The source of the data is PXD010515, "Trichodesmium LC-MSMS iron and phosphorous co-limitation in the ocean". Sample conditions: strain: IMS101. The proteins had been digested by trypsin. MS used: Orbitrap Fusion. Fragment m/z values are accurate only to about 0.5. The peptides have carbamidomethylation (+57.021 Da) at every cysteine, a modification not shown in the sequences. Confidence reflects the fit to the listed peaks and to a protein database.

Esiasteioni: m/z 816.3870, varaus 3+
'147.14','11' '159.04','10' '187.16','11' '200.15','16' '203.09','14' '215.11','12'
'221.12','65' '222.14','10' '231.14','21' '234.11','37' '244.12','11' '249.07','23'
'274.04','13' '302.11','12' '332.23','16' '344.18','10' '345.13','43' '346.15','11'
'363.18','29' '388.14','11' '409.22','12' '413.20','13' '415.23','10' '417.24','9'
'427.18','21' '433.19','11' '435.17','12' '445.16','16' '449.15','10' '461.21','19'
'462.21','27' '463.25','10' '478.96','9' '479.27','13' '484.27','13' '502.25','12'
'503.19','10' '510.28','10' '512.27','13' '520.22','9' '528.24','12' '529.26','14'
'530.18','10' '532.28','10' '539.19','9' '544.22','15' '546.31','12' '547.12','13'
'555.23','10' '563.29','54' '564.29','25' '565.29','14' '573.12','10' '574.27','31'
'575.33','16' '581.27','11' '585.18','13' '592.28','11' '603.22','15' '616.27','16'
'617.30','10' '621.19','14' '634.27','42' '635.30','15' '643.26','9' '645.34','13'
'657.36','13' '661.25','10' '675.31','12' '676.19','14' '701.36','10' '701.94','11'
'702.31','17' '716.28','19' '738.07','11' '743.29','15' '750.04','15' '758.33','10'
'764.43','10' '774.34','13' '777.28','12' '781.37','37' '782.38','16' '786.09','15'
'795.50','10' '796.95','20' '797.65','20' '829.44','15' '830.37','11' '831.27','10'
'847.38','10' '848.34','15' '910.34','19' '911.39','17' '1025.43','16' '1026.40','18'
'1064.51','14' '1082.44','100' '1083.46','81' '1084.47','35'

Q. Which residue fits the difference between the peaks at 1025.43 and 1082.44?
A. The gap is 57.01, which matches glycine (G), residue mass 57.02.

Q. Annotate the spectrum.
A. 147.14 y1, 221.12 a2, 234.11 y2, 249.07 b2, 345.13 y3-18, 363.18 y3, 445.16 y4-17, 461.21 b4-18, 462.21 y4, 463.25 y4 M+1, 479.27 b4, 563.29 y5, 564.29 y5 M+1, 574.27 b5-18, 575.33 b5-18 M+1, 592.28 b5, 616.27 y6-18, 634.27 y6, 635.30 y6 M+1, 675.31 b6-18, 781.37 y7, 782.38 y7 M+1, 847.38 b8-18, 910.34 y8, 1025.43 y9, 1082.44 y10, 1083.46 y10 M+1

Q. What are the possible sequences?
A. TFTEITTASGENIGDEFATVESK (prob. 99%)

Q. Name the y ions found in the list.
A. y1, y2, y3, y4, y5, y6, y7, y8, y9 and y10.

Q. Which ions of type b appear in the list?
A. b2, b4 and b5.

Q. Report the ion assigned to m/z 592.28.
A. That's b5 at m/z 592.28, in other words the first 5 residues (TFTEI), charge 1+.